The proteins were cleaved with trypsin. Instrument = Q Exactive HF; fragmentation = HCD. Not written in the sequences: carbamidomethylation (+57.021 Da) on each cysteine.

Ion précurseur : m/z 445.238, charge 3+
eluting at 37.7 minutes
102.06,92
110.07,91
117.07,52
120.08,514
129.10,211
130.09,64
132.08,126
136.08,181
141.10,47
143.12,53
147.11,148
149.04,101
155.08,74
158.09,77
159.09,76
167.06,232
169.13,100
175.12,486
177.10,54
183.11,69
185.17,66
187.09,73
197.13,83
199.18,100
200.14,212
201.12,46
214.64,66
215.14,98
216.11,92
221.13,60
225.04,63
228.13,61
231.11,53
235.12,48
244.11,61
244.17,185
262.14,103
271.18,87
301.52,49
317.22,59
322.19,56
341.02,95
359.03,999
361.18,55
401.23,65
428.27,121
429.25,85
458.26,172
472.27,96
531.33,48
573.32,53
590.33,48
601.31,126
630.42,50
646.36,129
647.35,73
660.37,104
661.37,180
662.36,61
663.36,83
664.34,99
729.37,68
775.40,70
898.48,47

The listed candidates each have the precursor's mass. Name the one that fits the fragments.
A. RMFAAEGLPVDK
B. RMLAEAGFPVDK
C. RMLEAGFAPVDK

Pick B, RMLAEAGFPVDK. Matched b and y ions per candidate: 3 for A, 9 for B and 6 for C.

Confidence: 99%
Peaks accounted for:
* 102.06 = immonium E
* 120.08 = immonium F
* 129.10 = y1-H2O
* 130.09 = y1-NH3
* 147.11 = y1
* 201.12 = b3++
* 262.14 = y2
* 401.23 = b3
* 458.26 = y4
* 472.27 = b4
* 573.32 = a5
* 601.31 = b5
* 662.36 = y6
* 729.37 = b7